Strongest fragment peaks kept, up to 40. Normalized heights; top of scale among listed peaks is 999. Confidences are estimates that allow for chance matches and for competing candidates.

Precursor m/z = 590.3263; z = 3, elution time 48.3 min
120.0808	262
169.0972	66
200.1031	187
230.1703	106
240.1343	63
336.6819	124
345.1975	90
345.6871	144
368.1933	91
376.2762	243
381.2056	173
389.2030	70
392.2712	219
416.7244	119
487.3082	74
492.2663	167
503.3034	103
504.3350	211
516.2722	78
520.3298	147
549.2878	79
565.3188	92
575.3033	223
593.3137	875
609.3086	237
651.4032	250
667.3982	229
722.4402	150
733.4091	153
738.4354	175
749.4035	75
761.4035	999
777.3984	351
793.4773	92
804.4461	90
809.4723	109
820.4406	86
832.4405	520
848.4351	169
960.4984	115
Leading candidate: no reliable match

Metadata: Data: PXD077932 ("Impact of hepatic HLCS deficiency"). The sample was taken from Mus musculus. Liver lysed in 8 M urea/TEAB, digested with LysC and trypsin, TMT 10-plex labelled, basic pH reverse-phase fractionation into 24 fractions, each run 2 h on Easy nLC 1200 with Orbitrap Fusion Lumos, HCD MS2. Sample details: run type: fraction series; material: liver; genotype: Hlcs floxed; time: 24 h fasted; tmt mix: eGFP-injected control and iCre-injected Hlcs liver knockout; fraction: 1. Digestion was done with trypsin. MS instrument: Orbitrap Fusion Lumos | fragmentation: HCD.